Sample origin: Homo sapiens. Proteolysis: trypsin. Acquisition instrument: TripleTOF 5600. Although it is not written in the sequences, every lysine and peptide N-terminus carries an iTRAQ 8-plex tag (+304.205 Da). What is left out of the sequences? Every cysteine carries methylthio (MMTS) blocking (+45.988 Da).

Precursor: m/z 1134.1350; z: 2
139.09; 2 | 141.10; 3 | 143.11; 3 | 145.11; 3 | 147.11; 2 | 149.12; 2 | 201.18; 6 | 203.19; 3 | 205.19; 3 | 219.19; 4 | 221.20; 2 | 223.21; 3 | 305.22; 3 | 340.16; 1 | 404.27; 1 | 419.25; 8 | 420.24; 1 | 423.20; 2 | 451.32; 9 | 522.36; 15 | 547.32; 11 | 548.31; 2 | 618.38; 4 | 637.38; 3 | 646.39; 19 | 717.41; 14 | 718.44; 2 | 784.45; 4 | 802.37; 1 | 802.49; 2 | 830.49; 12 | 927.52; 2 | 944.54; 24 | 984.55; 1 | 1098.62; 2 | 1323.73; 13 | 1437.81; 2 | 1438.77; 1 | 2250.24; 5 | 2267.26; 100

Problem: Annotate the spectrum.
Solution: 451.32 -> y1, 522.36 -> y2, 637.38 -> y3, 784.45 -> y4, 984.55 -> y6, 1098.62 -> y7, 1323.73 -> y9, 419.25 -> b1, 547.32 -> b2, 646.39 -> b3, 717.41 -> b4, 830.49 -> b5, 944.54 -> b6, 927.52 -> b6-NH3, 618.38 -> a3, 2267.26 -> p, 340.16 -> internal NPQ, 305.22 -> tag ion

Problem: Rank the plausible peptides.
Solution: NQVALNPQNTVFDAK
Assignment confidence: 0.99

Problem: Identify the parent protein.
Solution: Heat shock 70 kDa protein 1A (HSPA1A, P0DMV8), residues 57 to 71.

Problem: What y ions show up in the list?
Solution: y1, y2, y3, y4, y6, y7 and y9.